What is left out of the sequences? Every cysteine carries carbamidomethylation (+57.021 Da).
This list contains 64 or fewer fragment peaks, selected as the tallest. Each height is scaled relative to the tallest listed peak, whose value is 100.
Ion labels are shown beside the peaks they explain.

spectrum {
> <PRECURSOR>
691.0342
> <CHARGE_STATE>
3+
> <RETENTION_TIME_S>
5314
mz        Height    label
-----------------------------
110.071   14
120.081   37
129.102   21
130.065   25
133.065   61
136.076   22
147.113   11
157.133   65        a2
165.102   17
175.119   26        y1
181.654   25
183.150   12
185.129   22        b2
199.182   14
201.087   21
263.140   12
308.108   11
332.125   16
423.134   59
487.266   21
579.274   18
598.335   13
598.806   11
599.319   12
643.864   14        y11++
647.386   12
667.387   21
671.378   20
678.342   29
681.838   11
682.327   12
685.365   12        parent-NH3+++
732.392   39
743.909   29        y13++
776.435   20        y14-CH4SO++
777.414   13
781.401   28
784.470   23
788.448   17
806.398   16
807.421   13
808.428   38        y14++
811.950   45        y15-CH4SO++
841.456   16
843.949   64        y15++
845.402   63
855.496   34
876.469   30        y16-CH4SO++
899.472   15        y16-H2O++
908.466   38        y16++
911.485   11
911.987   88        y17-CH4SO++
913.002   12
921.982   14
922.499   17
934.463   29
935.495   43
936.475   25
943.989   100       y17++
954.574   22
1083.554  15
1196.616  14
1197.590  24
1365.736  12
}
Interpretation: AIAEAEEAALLARPTIEM(+15.99)R - highly likely
Modifications: oxidation on M18 | Mass error: +1.4 ppm | Share of listed intensity explained: 36% | Cleavages seen: 7 of 18 | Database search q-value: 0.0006 | Precursor neutral mass: 2070.081 Da

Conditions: In terms of species, the sample is from Mycobacterium tuberculosis H37Rv. The proteins were cleaved with trypsin. The instrument used was Orbitrap Eclipse.